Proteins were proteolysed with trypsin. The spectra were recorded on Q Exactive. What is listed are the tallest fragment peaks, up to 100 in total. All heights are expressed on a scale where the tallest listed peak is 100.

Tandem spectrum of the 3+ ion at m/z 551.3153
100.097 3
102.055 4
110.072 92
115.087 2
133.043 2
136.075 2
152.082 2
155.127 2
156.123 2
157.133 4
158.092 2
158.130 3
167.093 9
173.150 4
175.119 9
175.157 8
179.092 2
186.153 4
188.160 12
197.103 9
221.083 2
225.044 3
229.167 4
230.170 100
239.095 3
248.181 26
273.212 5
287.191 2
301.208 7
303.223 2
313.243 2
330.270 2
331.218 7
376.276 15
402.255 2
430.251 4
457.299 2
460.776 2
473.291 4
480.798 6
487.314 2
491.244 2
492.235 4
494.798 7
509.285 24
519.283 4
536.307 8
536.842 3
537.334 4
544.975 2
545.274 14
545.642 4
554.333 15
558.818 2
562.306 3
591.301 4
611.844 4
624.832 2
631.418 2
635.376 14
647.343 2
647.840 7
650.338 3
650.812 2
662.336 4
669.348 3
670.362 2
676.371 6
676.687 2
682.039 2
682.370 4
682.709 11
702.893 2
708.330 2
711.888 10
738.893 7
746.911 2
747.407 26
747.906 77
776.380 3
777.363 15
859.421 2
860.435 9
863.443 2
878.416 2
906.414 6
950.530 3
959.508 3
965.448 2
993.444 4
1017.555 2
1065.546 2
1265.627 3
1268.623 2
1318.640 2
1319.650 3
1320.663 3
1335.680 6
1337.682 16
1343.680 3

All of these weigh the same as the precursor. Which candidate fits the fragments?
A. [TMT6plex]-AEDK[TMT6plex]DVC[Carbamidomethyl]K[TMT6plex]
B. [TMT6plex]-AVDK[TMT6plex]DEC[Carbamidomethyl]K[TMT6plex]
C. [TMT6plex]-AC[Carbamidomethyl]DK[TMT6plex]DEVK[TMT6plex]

The answer is [TMT6plex]-AEDK[TMT6plex]DVC[Carbamidomethyl]K[TMT6plex], option A. The b and y ion matches total 12 for A, 5 for B and 3 for C.

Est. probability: 0.99
Annotated peaks: {"102.06": "imm(E)", "133.04": "imm(C(cam))", "230.17": "intact tag", "273.21": "a1", "301.21": "b1", "376.28": "y1", "402.26": "a2", "430.25": "b2", "509.29": "b5 2+", "519.28": "y2-NH3", "536.31": "y2", "545.27": "b3", "545.64": "parent-NH3 3+", "554.33": "y5 2+", "558.82": "b6 2+", "611.84": "y6 2+", "635.38": "y3", "676.37": "y7 2+", "1017.56": "b5"}